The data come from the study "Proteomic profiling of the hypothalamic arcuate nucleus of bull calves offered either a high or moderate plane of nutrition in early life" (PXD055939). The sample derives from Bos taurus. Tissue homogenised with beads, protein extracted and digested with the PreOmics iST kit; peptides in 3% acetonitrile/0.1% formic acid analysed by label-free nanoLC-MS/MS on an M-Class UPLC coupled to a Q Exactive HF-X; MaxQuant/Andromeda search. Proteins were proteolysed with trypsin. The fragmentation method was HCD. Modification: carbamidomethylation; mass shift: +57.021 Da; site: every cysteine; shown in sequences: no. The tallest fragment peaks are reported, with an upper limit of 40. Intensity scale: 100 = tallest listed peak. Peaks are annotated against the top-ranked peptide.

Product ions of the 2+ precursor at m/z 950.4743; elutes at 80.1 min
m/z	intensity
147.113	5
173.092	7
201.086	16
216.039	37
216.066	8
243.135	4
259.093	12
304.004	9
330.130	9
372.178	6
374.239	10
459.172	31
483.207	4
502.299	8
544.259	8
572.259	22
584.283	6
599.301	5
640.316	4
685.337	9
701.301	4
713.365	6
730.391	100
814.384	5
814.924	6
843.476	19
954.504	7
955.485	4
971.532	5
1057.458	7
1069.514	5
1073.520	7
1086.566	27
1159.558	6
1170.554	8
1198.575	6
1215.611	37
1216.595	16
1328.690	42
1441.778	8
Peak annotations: 147.113 [y1], 173.092 [a2], 201.086 [b2], 243.135 [internal EI], 259.093 [internal EE], 330.130 [b3], 372.178 [internal EEI], 374.239 [y3], 459.172 [b4], 502.299 [y4], 544.259 [a5], 572.259 [b5], 584.283 [internal PMQNL], 599.301 [y10-H2O++], 685.337 [b6], 713.365 [y6-NH3], 730.391 [y6], 814.384 [b7], 843.476 [y7], 954.504 [y8-NH3], 971.532 [y8], 1057.458 [b9], 1086.566 [y9], 1170.554 [b10], 1198.575 [y10-NH3], 1215.611 [y10], 1328.690 [y11], 1441.778 [y12]
Peptide candidates:
1. AEEEILEDQLPMQNLK - 99%
Modified residues: none; Molecular formula: C81H134N20O30S; Bond coverage: 12 of 15; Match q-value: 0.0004; Protein: NADH:ubiquinone oxidoreductase subunit V3 (NDUFV3, A0A3Q1N7L1); Protein's organism: Bos taurus; Precursor neutral mass: 1898.934 Da; Stretches of unproven order: A1-E2, P11-M12, N14-L15